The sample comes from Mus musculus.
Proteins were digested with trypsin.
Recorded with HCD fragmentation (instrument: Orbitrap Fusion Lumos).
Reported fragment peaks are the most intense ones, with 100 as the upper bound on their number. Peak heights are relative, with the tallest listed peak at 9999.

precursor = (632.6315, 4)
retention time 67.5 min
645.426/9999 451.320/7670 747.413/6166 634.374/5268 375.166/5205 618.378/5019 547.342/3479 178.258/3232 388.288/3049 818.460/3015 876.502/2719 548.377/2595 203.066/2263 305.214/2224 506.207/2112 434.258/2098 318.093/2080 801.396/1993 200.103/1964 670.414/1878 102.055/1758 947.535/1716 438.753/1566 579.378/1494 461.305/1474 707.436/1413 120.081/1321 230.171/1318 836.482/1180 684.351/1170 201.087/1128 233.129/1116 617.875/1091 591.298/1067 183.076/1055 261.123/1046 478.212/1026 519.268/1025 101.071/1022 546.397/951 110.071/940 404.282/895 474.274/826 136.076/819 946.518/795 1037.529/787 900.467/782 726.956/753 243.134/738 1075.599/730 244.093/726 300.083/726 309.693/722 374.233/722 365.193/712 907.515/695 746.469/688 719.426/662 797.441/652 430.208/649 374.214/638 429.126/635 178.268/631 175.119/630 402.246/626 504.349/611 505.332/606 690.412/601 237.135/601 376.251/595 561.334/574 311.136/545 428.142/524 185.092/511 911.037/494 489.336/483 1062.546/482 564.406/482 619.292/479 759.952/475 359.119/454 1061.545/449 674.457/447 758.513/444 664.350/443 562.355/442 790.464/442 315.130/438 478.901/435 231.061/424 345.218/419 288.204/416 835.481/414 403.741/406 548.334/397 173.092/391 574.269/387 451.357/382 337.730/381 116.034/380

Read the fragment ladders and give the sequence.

Converting the precursor at m/z 632.6315 (4+) to neutral mass gives 2526.497 Da.

y series, read from the C-terminus, starting from water plus a proton (19.018):
y1 451.320: +432.302 = K(+304.21)
y2 579.378: +128.058 = Q
y3 707.436: +128.058 = Q
y4 836.482: +129.046 = E
y5 907.515: +71.033 = A
What remains between the final y ion and the whole peptide (MH+)? 1619.99 = a gap that this step does not resolve

b ladder (N-terminus first), start = proton (1.007):
b1 404.282: +403.275 = V with the terminal +304.21
b2 505.332: +101.050 = T
b3 634.374: +129.042 = E
b5 876.502: +242.128 = a mass that would fit E + L/I
b6 947.535: +71.033 = A
b7 1075.599: +128.064 = Q

b 1075.599 plus y 907.515 differs from the neutral mass plus two protons by 545.40 = a mass that would fit K(+304.21) + L/I

That gives [+304.2071]-VTE(242.128 Da)AQ(545.40 Da)AEQQK[+304.2071]; these steps do not settle the rest.

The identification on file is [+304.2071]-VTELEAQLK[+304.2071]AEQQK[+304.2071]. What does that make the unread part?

Gap 242.128 -> LE (242.127)
Gap 545.40 -> LK[+304.2071] (545.386)
Whole peptide: calculated 2526.484 Da, measured 2526.497.

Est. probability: 0.99
Ion assignments: 451.320 = y1 +K[+304.2071], 579.378 = y2 +Q, 707.436 = y3 +Q, 836.482 = y4 +E, 907.515 = y5 +A, 670.414 = y6^2 +K[+304.2071], 726.956 = y7^2 +L, 404.282 = b1 +[+304.2071]-V, 505.332 = b2 +T, 634.374 = b3 +E, 876.502 = b5 +LE, 947.535 = b6 +A, 1075.599 = b7 +Q, 911.037 = b11^2, 562.355 = y2-17, 690.412 = y3-17, 818.460 = y4-18, 674.457 = int QLK[+304.2071], 746.469 = int LK[+304.2071]AE, 101.071 = Imm-Q, 102.055 = Imm-E, 305.214 = tag ion